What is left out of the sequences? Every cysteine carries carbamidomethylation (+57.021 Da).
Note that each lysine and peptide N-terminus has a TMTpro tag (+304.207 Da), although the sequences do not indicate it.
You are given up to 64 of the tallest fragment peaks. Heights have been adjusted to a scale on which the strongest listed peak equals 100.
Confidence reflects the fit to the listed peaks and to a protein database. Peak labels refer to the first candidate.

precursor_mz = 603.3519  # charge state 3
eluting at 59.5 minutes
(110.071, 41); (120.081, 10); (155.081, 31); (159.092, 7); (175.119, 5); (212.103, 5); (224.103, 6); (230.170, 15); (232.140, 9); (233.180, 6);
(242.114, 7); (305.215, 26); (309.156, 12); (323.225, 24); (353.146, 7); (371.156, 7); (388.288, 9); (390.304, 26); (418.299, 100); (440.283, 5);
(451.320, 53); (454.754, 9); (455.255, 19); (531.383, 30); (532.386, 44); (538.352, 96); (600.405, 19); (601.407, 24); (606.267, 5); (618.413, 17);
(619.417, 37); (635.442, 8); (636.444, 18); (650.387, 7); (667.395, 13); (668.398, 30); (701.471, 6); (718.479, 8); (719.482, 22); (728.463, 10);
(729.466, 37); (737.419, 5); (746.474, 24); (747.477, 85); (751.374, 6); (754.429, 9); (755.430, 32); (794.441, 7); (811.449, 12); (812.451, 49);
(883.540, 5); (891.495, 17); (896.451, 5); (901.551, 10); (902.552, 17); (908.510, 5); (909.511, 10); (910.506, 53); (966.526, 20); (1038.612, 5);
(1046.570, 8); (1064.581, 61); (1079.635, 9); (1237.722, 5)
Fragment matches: 418.299 b1; 538.352 y2; 451.320 y1; 531.383 b2; 305.215 tag ion; 390.304 a1; 746.474 b4; 600.405 b3-H2O; 618.413 b3; 667.395 y3; 811.449 y5; 309.156 int(PGPG); 728.463 b4-H2O; 754.429 y4; 454.754 y6++; 718.479 a4; 242.114 int(PGS); 371.156 int(PGSE); 224.103 int(PGS-H2O); 908.510 y6; 212.103 int(GPG)
Proposed peptide: IISQPGPGSESK 99%
Modified residues: only the fixed ones
Mass error: +0.1 ppm
Share of listed intensity explained: 37%
Bond coverage: 10 of 11
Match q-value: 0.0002
Protein's organism: Rattus norvegicus
Residues whose order the peaks leave open: P5-G6

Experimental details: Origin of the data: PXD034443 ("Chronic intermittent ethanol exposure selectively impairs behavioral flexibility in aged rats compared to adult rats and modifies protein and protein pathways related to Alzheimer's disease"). This sample is of Rattus norvegicus origin. The protein sample was treated with trypsin for digestion. What were the spectra measured on? Q Exactive HF.